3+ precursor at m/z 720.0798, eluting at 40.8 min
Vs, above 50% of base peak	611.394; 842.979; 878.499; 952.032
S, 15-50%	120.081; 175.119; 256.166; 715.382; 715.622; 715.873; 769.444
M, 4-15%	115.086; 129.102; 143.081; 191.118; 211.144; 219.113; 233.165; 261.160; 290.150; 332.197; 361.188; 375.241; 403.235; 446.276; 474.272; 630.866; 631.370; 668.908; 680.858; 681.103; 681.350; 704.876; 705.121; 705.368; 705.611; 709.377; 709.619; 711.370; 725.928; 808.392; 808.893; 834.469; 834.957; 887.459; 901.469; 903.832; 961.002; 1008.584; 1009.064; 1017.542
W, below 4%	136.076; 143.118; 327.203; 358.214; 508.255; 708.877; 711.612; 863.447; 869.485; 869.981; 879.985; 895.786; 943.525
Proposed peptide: AAIFAFSNDPVVVRQLALAR
How sure: good
Alternatives: none close
Formula: C99H160N28O26
Calculated monoisotopic mass: 2157.2059 Da
Precursor mass error: +5.4 ppm
Explained intensity: 62%
Bonds covered: 9 of 19
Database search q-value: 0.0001
Protein's organism: Akkermansia muciniphila
Observed mass: 2157.218 Da
Peaks accounted for:
y1: 175.119
y11++: 611.394
y12++: 668.908
y13++: 725.928
y14++: 769.444
y15++: 842.979
y16++: 878.499
y17++: 952.032
b2: 143.081
b3: 256.166
b4: 403.235
b5: 474.272
y15-NH3++: 834.469
y16-H2O++: 869.485
y16-NH3++: 869.981
y17-NH3++: 943.525
a2: 115.086
a4: 375.241
a5: 446.276
internal-FA-CO: 191.118
internal-FA: 219.113
internal-IF-CO: 233.165
internal-IF: 261.160
internal-AIF: 332.197
immonium F: 120.081

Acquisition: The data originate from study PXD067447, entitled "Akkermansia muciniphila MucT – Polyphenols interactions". This sample is of Akkermansia muciniphila ATCC BAA-835 origin. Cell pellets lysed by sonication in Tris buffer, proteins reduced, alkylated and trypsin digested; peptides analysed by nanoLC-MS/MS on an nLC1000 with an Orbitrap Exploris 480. Conditions of this sample: strain: MucT (ATCC BAA-835); material: cells; medium: basal medium; treatment: vehicle control; time: 12 h. Digest: trypsin. Instrument = Orbitrap Exploris 480; fragmentation = HCD.